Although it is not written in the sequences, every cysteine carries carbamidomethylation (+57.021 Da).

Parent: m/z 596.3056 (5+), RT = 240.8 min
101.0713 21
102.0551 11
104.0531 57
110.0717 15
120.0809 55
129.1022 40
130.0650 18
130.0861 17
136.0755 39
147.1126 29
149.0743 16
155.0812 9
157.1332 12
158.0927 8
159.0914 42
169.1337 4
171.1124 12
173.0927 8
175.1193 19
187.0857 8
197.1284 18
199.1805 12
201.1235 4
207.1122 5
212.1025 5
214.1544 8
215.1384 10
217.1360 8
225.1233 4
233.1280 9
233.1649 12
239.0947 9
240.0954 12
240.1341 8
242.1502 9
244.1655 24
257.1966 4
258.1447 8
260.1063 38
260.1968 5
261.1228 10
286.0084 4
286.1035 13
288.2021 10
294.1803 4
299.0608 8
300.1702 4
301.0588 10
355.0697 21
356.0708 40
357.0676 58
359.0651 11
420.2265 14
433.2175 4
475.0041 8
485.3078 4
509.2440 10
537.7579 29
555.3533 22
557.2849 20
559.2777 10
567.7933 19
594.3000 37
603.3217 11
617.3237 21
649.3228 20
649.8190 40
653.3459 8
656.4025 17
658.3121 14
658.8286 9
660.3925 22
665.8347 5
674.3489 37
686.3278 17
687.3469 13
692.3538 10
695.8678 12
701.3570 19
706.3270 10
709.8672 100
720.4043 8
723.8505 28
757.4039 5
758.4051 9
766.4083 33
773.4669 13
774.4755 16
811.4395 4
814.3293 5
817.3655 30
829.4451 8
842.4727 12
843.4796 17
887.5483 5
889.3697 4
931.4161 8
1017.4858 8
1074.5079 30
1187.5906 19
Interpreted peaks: {"147.1126": "y1", "260.1968": "y2", "420.2265": "y3", "557.2849": "y4", "686.3278": "y5", "817.3655": "y6", "1017.4858": "y8", "509.2440": "y8^2+", "1074.5079": "y9", "537.7579": "y9^2+", "1187.5906": "y10", "594.3000": "y10^2+", "723.8505": "y12^2+", "257.1966": "b2", "129.1022": "b2^2+", "485.3078": "b4", "567.7933": "b9^2+", "617.3237": "b10^2+", "674.3489": "b11^2+", "709.8672": "b12^2+", "766.4083": "b13^2+", "130.0861": "y1-17", "649.3228": "y11-18^2+", "649.8190": "y11-17^2+", "559.2777": "b9-17^2+", "665.8347": "b11-17^2+", "701.3570": "b12-17^2+", "757.4039": "b13-18^2+", "171.1124": "LG internal", "201.1235": "SI internal", "214.1544": "QL-28 internal", "240.1341": "EK-18 internal", "242.1502": "QL internal", "258.1447": "EK internal", "260.1063": "MQ internal", "101.0713": "imm. Q", "102.0551": "imm. E", "104.0531": "imm. M", "110.0717": "imm. H", "136.0755": "imm. Y"}
Plausible peptides:
  KKVEKDENYVNAIMQLGSIMEHCIK (prob. 0.99)
Molecular formula: C128H213N35O40S3
Species: Homo sapiens
Precursor neutral mass: 2976.492 Da
Residues whose order the peaks leave open: V3-E4, K5-Y9, M14-Q15, S18-I19

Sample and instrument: The sample comes from Homo sapiens. The digestion used trypsin. Precursors were fragmented using HCD.